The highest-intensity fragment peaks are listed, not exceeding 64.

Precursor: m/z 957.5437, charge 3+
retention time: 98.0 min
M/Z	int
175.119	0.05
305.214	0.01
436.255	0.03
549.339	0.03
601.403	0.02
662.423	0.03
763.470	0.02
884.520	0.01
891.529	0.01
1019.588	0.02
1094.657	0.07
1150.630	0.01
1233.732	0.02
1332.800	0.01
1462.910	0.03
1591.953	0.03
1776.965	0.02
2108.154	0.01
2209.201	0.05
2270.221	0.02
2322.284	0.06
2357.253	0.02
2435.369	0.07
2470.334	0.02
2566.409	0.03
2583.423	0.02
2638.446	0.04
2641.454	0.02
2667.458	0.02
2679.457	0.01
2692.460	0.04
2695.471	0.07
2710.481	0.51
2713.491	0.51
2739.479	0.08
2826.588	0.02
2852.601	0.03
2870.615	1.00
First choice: [TMTpro]-MIITQQMEEIVRPLGPESLLLR 99%
Modified residues: a TMTpro tag on the N-terminus
Elemental formula: C121[13C]7H221N31[15N]2O36S2
Theoretical neutral mass: 2869.6094 Da
Intensity explained: 57%
Protein: Phospholipid-transporting ATPase (Atp11b, A0A8I6ATU1)
Residues: 240-261
Species: Rattus norvegicus
Fragment assignments:
| m/z | ion |
|---|---|
| 2870.615 | parent+ |
| 1094.657 | y10+ |
| 2435.369 | y21+ |
| 2322.284 | y20+ |
| 2209.201 | y19+ |
| 175.119 | y1+ |
| 662.423 | b3+ |
| 1591.953 | y14+ |
| 436.255 | b1+ |
| 549.339 | b2+ |
| 1462.910 | y13+ |
| 2566.409 | b20-NH3+ |
| 2583.423 | b20+ |
| 601.403 | y5+ |
| 1019.588 | b6+ |
| 2357.253 | b18+ |
| 1776.965 | b12+ |
| 2470.334 | b19+ |
| 1233.732 | y11-NH3+ |
| 763.470 | b4+ |
| 2270.221 | b17+ |
| 1332.800 | y12-NH3+ |
| 2679.457 | b21-NH3+ |
| 884.520 | y8+ |
| 1150.630 | b7+ |
| 891.529 | b5+ |
| 305.214 | intact tag |
| 2108.154 | y18+ |

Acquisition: Sample species: Rattus norvegicus. Conditions of this sample: material: hippocampus; time: aged (70 weeks old at start); tmt mix: ethanol gavage and water gavage rats; fraction: 15. The protease here was trypsin. Source instrument: Q Exactive HF.